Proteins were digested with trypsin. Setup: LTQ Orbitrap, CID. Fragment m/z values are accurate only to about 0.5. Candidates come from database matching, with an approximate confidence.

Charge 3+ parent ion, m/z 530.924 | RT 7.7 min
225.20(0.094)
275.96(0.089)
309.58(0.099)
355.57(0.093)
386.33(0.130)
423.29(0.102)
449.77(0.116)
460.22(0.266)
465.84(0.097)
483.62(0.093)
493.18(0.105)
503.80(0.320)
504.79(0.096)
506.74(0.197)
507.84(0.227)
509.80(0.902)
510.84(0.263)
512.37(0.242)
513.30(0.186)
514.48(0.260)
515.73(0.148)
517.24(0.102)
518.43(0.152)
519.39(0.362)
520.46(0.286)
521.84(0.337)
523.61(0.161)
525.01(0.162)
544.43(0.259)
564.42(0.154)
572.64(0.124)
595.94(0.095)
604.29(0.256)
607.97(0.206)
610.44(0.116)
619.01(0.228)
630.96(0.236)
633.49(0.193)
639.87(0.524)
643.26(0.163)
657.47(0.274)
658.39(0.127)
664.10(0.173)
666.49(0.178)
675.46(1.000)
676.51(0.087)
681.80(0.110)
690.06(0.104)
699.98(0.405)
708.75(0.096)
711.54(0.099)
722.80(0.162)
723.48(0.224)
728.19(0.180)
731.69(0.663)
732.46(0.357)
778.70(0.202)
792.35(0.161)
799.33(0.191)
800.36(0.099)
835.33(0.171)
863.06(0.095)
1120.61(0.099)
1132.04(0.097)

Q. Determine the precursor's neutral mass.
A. A neutral mass of 1589.750 Da follows from (m/z − 1.00728) × 3.

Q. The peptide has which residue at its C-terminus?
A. R, arginine.

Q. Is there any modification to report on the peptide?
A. Yes. Present: oxidation on M8.

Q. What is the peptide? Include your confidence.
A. KLAASSSM[Oxidation]AAEDHTR
Probability: 99%

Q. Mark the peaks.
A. 657.47 = y5+, 728.19 = y6+, 799.33 = y7+, 517.24 = y9++, 1120.61 = y10+, 604.29 = y11++, 639.87 = y12++, 675.46 = y13++, 731.69 = y14++, 792.35 = b8+, 708.75 = b14++, 225.20 = b2-NH3+, 699.98 = b14-H2O++, 525.01 = p-H2O+++, 800.36 = y7+ 13C